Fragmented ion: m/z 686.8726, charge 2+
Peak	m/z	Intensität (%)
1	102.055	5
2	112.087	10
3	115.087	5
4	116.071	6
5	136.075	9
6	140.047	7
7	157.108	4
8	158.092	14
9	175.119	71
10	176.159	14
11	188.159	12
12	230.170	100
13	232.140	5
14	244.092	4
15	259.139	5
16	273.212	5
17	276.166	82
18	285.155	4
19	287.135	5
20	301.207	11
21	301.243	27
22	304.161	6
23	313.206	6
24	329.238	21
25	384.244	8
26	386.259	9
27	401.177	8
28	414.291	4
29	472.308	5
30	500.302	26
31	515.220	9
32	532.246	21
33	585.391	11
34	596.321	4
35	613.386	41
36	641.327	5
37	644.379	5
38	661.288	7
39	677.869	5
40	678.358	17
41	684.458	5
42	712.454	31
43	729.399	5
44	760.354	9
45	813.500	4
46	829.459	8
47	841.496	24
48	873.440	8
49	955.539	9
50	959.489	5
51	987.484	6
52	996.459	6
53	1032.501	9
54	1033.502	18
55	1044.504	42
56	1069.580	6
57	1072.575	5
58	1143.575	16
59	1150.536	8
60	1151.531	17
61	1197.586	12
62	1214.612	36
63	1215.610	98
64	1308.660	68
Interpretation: [+229.1629]-VGNLVENNER
How sure: very strong, 99%
Molecular formula: C54[13C]4H98N17[15N]O20 | Bond coverage: 9 of 9 | Protein: PCI domain-containing protein (NEMVEDRAFT_v1g20376, A7S347) | Protein positions: 807-816 | Species: Nematostella vectensis | Observed mass: 1371.731 Da
Assigned peaks: y1 +R at 175.12 | y2 +E at 304.16 | y4 +NN at 532.25 | y5 +E at 661.29 | y6 +V at 760.35 | y7 +L at 873.44 | y8 +N at 987.48 | y9 +G at 1044.50 | b1 +[+229.1629]-V at 329.24 | b2 +G at 386.26 | b3 +N at 500.30 | b4 +L at 613.39 | b5 +V at 712.45 | b6 +E at 841.50 | b7 +N at 955.54 | b8 +N at 1069.58 | y1-H2O at 157.11 | y1-NH3 at 158.09 | y2-NH3 at 287.14 | y3-NH3 at 401.18 | y4-NH3 at 515.22 | a1 at 301.24 | a3 at 472.31 | a4 at 585.39 | a5 at 684.46 | a6 at 813.50 | precursor-H2O²⁺ at 677.87 | precursor-NH3²⁺ at 678.36 | internal GNL at 285.16 | imm(E) at 102.06 | imm(R-NH3) at 112.09 | whole tag at 230.17

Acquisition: Source species: Nematostella vectensis. Sample details: material: decellularized mesoglea (extracellular matrix). Proteolysis was carried out with trypsin. The spectra were recorded on Q Exactive.